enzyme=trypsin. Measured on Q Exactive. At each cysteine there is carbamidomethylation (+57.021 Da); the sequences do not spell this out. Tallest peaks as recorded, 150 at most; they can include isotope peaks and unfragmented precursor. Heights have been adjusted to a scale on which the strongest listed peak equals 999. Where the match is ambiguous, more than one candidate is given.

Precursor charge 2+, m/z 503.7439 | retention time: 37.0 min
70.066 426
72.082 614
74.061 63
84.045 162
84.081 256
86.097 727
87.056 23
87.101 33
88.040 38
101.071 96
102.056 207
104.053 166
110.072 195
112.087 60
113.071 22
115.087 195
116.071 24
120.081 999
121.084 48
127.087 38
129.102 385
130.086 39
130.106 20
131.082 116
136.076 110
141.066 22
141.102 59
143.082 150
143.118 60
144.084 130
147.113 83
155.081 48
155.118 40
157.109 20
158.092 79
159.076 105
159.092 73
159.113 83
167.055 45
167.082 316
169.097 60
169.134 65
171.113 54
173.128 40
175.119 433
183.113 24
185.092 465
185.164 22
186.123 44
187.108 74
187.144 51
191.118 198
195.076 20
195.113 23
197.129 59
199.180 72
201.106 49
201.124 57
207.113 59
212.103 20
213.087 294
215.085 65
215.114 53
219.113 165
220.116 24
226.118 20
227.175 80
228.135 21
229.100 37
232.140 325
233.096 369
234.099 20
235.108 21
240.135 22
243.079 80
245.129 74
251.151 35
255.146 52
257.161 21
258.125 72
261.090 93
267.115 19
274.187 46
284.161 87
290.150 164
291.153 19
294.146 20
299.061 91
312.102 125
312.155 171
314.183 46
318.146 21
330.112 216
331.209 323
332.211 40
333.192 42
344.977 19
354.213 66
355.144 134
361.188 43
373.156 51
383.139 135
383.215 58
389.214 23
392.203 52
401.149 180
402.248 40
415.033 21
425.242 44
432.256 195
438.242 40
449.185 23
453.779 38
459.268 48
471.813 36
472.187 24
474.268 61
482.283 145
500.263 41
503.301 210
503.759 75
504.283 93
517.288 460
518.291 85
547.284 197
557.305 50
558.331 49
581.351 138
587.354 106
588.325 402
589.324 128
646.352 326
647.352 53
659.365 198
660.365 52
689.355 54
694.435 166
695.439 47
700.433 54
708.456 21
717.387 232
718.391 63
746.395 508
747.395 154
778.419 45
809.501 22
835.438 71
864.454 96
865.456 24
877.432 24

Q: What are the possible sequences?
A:
#1 EMSAAWVGR (99%)

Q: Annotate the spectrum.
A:
immonium V	72.08
immonium E-18	84.05
a1	102.06
immonium M	104.05
immonium R-17	112.09
y1-18	157.11
y1-17	158.09
immonium W	159.09
y1	175.12
y2-17	215.11
y2	232.14
a2	233.10
a2 isotope	234.10
b2-18	243.08
b2	261.09
y3-17	314.18
b3-18	330.11
y3	331.21
y3 isotope	332.21
b4-18	401.15
b5-18	472.19
y4-17	500.26
y4	517.29
y4 isotope	518.29
y5	588.33
y5 isotope	589.32
y6	659.37
y6 isotope	660.37
y7	746.40
y7 isotope	747.40
y8	877.43

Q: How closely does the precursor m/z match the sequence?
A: Theory gives m/z 503.7424; the error is then +3.0 ppm.